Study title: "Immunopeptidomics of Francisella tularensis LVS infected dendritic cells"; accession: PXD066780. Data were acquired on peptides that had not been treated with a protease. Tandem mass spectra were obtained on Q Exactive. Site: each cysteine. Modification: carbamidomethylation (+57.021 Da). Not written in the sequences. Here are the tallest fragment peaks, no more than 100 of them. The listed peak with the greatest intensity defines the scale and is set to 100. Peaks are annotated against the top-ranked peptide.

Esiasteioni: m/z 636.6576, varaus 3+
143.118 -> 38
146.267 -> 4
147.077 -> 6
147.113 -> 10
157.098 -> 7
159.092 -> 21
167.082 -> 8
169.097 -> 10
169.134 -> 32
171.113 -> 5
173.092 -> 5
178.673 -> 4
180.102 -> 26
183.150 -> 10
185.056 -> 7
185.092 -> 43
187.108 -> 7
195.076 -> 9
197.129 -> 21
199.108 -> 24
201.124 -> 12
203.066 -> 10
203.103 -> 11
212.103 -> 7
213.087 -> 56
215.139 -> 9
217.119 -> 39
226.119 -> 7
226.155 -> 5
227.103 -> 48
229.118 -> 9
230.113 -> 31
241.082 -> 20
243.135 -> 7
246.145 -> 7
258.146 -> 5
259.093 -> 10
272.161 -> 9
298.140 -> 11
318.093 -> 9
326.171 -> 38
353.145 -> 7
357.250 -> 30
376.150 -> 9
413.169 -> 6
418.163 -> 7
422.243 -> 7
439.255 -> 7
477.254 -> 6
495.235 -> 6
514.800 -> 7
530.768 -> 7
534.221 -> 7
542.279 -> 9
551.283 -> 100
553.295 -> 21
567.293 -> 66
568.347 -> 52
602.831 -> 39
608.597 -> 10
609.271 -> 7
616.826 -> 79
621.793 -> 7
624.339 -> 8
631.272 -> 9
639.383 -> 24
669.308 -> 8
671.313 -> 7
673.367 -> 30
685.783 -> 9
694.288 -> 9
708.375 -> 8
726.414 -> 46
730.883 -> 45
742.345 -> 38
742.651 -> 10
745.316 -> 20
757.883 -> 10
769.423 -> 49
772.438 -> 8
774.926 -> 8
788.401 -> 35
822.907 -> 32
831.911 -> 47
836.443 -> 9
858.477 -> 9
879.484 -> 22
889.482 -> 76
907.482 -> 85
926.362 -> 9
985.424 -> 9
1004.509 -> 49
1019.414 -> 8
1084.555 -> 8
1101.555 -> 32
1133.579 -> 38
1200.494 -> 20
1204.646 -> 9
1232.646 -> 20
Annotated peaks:
246.145  y2 +IN
157.098  b2 +VG
258.146  b3 +T
836.443  b7
907.482  b8 +A
1133.579  b10 +PE
567.293  b10++
1232.646  b11 +V
616.826  b11++
673.367  b12++ +L
730.883  b13++ +D
788.401  b14++ +D
831.911  b15++ +S
229.118  y2-NH3
822.907  b15-H2O++
879.484  a8
1204.646  a11
298.140  int(APE)
318.093  int(DDS)
326.171  int(PEV)
439.255  int(PEVL)
669.308  int(PEVLDD)
Sequence: VGTKRYMAPEVLDDSIN
Posterior probability: 99%
Formula: C82H134N22O28S
Monoisotopic mass: 1906.9459 Da
Intensity explained: 31%
Cleavages seen: 10 of 16
Measured neutral mass: 1906.951 Da
Order not fixed by the main ion series: V1-G2, K4-M7, P9-E10, I16-N17